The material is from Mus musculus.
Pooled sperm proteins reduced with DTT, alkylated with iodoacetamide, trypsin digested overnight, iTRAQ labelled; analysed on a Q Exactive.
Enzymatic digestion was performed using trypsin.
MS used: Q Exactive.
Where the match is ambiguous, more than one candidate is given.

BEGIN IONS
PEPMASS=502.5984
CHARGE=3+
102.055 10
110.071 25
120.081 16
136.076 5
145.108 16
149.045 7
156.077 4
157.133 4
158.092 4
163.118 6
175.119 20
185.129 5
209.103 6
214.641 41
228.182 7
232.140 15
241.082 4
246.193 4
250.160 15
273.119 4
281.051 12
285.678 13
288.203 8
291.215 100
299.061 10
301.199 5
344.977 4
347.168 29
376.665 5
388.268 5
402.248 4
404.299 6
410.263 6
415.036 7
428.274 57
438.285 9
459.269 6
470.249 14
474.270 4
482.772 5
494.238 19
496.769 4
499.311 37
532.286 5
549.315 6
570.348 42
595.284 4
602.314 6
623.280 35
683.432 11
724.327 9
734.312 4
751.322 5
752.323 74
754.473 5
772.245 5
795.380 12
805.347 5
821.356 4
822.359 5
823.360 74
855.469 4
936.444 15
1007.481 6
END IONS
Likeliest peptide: (itraq4)-SN(deam)FEEALAAHK(itraq4) [very high]
PTMs: an iTRAQ 4-plex tag on the N-terminus, deamidation on N2 and an iTRAQ 4-plex tag on K11
Theoretical neutral mass: 1504.7765 Da
Precursor mass error: -2.1 ppm
Share of listed intensity explained: 76%
Backbone bonds with an ion: 10 of 10
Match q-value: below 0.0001
Protein's organism: Mus musculus
Order not fixed by the main ion series: none
Annotation:
291.215,y1
428.274,y2
214.641,y2^2
499.311,y3
250.160,y3^2
570.348,y4
285.678,y4^2
683.432,y5
754.473,y6
232.140,b1
347.168,b2
494.238,b3
623.280,b4
752.323,b5
823.360,b6
936.444,b7
1007.481,b8
410.263,y2-H2O
734.312,b5-H2O
805.347,b6-H2O
595.284,a4
724.327,a5
157.133,internal AL-CO
185.129,internal AL
209.103,internal AH
102.055,imm(E)
110.071,imm(H)
120.081,imm(F)
145.108,cleaved tag